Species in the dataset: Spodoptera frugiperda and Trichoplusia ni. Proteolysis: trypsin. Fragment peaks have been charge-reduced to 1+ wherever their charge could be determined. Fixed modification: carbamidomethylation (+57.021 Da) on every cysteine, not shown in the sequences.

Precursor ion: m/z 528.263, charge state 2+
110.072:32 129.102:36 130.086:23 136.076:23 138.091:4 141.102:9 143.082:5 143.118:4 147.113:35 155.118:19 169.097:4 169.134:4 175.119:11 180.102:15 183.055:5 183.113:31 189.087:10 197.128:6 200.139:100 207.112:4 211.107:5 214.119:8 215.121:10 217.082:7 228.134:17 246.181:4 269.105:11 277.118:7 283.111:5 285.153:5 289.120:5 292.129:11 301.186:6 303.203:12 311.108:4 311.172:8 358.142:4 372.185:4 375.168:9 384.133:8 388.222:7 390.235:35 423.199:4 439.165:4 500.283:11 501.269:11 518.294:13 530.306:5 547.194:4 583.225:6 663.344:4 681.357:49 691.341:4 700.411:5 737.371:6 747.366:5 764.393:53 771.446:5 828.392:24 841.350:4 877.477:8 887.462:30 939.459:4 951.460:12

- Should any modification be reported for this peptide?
  Yes, oxidation on M3.

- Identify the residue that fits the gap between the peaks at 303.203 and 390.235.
  Between the peaks lies a gap of 87.032, matching serine (S), for which the residue mass is 87.032.

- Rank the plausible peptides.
  1. NLM(+15.99)YQSGVK (99%)

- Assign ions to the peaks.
  129.102 = y1-H2O | 130.086 = y1-NH3 | 136.076 = imm(Y) | 147.113 = y1 | 200.139 = a2 | 211.107 = b2-NH3 | 228.134 = b2 | 246.181 = y2 | 283.111 = int(M(+15.99)Y-CO) | 292.129 = int(YQ) | 303.203 = y3 | 311.108 = int(M(+15.99)Y) | 311.172 = b3-CH4SO | 358.142 = b3-NH3 | 372.185 = int(QSGV) | 375.168 = b3 | 390.235 = y4 | 439.165 = int(M(+15.99)YQ) | 500.283 = y5-H2O | 501.269 = y5-NH3 | 518.294 = y5 | 663.344 = y6-H2O | 681.357 = y6 | 764.393 = y7-CH4SO | 828.392 = y7 | 877.477 = y8-CH4SO

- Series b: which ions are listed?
  b2 and b3.

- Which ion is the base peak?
  The peak at m/z 200.139 is assigned to a2, which represents the first 2 residues (NL), charge 1+, minus CO.

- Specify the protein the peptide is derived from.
  SFRICE_017517 (SFRICE_017517, A0A2H1X1Y9, Spodoptera frugiperda), residues 303 to 311; the same sequence is also encoded elsewhere (other genes: 1).

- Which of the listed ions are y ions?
  y1, y2, y3, y4, y5, y6 and y7.